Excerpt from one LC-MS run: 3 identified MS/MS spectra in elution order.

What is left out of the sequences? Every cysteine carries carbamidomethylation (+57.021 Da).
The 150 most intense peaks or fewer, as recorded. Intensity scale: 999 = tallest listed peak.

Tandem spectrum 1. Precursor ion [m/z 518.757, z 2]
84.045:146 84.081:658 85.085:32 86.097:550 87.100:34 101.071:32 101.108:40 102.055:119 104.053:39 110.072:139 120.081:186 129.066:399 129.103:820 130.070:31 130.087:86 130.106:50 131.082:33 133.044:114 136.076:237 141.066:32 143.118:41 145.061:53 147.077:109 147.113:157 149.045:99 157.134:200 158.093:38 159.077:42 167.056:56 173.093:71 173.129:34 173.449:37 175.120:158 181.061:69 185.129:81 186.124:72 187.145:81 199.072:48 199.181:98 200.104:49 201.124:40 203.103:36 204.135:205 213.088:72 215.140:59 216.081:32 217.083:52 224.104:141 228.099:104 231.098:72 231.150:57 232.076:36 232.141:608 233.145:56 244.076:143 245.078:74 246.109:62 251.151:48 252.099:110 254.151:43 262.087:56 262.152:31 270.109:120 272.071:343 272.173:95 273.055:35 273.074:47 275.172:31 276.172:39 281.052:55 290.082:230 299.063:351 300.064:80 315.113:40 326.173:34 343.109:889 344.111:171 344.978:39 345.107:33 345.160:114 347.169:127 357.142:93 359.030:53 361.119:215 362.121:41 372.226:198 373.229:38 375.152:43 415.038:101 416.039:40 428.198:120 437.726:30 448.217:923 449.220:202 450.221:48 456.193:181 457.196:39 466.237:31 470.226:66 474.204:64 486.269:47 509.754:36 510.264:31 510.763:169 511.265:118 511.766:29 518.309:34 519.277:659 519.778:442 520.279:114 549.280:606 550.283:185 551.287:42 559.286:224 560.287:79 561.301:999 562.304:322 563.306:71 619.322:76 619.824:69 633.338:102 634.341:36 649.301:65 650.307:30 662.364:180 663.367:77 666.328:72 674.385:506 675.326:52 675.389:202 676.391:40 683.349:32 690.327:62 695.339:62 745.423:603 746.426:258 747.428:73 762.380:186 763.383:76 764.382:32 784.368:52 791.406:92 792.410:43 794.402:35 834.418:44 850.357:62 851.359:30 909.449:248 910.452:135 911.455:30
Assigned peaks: 175.12 [y1], 549.28 [y4], 662.36 [y5], 791.41 [y6], 145.06 [b2], 246.11 [b3], 375.15 [b4], 158.09 [y1-NH3], 437.73 [y7-H2O^2], 466.24 [y8-H2O^2], 228.10 [b3-H2O], 357.14 [b4-H2O], 470.23 [b5-H2O], 509.75 [precursor-H2O^2], 84.05 [Imm-E-H2O], 86.10 [Imm-L/I], 102.06 [Imm-E], 136.08 [Imm-Y], 87.10 [Imm-L/I iso1], 550.28 [y4 iso1], 551.29 [y4 iso2], 663.37 [y5 iso1], 792.41 [y6 iso1]
Suggested sequence: SGTELPNYR (confidence 0.90)
Mods: none; Monoisotopic mass: 1035.4985 Da; Share of listed intensity explained: 15%
Likely also present: KFEFNPAGK, charge 2, m/z 519.27; its peaks: 147.11 [y1], 204.14 [y2], 275.17 [y3], 276.17 [b2], 372.23 [y4], 486.27 [y5], 633.34 [y6], 666.33 [b5], 762.38 [y7], 763.38 [b6], 834.42 [b7], 909.45 [y8]

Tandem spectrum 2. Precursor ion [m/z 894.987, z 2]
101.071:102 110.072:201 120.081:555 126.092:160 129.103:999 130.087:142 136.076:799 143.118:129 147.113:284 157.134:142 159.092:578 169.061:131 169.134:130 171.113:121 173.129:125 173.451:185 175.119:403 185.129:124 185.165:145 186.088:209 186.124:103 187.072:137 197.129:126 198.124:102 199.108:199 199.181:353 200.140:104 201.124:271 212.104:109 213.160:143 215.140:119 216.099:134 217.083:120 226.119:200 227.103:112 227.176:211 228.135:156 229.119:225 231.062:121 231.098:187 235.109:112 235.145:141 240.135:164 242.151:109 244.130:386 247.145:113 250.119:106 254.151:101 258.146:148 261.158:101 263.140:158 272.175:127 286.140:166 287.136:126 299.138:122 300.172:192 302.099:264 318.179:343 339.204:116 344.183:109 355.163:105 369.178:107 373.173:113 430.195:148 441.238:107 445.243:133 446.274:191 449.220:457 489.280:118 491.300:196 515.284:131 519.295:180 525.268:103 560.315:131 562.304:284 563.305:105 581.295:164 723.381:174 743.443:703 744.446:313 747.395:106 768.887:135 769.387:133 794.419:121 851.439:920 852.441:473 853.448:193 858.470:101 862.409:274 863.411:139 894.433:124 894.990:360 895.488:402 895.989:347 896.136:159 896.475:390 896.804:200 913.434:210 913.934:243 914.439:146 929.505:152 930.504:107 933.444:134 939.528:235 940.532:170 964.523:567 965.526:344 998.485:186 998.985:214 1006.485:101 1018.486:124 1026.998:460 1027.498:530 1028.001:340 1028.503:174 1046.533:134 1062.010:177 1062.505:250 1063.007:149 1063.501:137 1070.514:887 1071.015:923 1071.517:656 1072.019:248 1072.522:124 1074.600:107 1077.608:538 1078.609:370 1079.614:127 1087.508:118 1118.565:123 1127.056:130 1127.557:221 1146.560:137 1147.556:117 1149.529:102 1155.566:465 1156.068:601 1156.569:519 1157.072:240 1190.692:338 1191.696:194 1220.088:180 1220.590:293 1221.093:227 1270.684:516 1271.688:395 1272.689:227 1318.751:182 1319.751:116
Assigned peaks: 175.12 [y1], 743.44 [y7], 858.47 [y8], 929.51 [y9], 1270.68 [y12], 519.30 [b4], 747.40 [b6], 1046.53 [b9], 339.20 [b3-NH3], 491.30 [a4], 894.99 [precursor^2], 136.08 [Imm-Y], 744.45 [y7 iso1], 895.49 [precursor^2 iso1], 895.99 [precursor^2 iso2], 930.50 [y9 iso1], 1271.69 [y12 iso1], 1272.69 [y12 iso2]
Suggested sequence: KINYPMLADPTGLLSR (confidence 0.90)
Mods: none; Monoisotopic mass: 1787.9604 Da; Share of listed intensity explained: 16%

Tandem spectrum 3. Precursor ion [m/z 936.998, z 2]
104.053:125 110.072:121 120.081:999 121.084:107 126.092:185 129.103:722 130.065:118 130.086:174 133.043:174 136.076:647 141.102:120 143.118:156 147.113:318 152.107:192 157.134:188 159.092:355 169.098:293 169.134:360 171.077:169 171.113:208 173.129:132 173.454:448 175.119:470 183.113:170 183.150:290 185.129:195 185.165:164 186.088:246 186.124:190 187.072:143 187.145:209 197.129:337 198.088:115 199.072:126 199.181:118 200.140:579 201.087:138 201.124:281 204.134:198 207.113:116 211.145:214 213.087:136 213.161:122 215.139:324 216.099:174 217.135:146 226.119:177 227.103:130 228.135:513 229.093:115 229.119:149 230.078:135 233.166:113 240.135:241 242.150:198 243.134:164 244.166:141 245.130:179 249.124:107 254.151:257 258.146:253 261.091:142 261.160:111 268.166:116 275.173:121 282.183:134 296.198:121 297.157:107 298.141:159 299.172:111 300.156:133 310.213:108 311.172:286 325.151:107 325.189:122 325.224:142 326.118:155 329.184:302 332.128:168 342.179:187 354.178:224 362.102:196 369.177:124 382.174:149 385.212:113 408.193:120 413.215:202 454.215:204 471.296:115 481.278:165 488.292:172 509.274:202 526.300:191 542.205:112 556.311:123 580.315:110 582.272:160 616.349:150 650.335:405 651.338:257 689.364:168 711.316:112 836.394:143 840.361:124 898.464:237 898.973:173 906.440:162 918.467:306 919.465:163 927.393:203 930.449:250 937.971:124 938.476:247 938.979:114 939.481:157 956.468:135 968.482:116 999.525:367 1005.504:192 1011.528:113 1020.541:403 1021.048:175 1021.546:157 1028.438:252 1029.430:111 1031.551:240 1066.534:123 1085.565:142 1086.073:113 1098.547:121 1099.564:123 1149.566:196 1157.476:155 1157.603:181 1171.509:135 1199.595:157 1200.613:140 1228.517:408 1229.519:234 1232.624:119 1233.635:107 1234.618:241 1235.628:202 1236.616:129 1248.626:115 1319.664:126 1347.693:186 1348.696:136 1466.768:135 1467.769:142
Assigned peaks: 326.12 [y2], 454.22 [y3], 650.34 [y5], 836.39 [y7], 1234.62 [y11], 1347.69 [y12], 185.13 [b2], 299.17 [b3], 413.22 [b4], 526.30 [b5], 509.27 [b5-NH3], 157.13 [a2], 120.08 [Imm-F], 133.04 [Imm-C(cam)], 121.08 [Imm-F iso1], 651.34 [y5 iso1], 1235.63 [y11 iso1], 1348.70 [y12 iso1]
Suggested sequence: LANNLLGDILGEPVKCF (confidence 0.90)
Mods: only the fixed ones; Monoisotopic mass: 1871.9815 Da; Share of listed intensity explained: 15%

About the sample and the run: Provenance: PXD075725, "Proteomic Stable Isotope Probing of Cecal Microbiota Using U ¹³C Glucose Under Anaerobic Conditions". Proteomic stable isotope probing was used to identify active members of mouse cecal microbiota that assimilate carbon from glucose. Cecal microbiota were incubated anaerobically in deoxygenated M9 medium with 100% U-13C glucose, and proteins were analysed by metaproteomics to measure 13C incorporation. Proteins extracted from anaerobic cultures, FASP trypsin digestion (30 kDa filters), desalted; 1 µg peptides on XSelect CSH C18 nanoLC, 90 min gradient, Orbitrap Fusion DDA, HCD MS2 at 30,000 resolution, 5 m/z isolation window. Digested with trypsin. MS instrument: Orbitrap Fusion Lumos | fragmentation: HCD.